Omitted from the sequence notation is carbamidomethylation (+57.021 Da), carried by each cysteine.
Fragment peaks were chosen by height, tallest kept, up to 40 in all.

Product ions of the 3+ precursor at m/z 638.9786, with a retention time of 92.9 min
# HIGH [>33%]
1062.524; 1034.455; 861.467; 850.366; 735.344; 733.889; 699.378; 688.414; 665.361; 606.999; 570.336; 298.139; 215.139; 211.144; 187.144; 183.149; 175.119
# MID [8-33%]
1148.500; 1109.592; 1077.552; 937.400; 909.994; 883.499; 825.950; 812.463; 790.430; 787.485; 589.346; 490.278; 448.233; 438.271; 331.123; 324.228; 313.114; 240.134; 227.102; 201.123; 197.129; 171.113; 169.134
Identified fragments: 175.119 = y1; 313.114 = b4-18; 324.228 = LPL internal; 331.123 = b4; 438.271 = PLIN internal; 448.233 = y3; 735.344 = y6; 850.366 = y7; 937.400 = y8; 1034.455 = y9; 1148.500 = y10
Likeliest peptide: GGDTLPLINPSDGTEICR
Conf.: fairly high
Runners-up: none
Mods: only the fixed ones | Chemical formula: C79H131N23O30S | Calculated mass: 1913.9153 Da | Mass error: -0.7 ppm | Matched intensity: 24% | Bond coverage: 8 of 17 | From protein: Aldehyde dehydrogenase family protein (SPO0097, Q5LWQ0) | Residues: 23-40 | Observed mass: 1913.914 Da

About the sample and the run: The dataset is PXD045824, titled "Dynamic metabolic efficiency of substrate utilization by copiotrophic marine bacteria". Species listed for the study: Alteromonas macleodii and Ruegeria pomeroyi DSS-3. Digestion protease: trypsin. The instrument used was Orbitrap Fusion.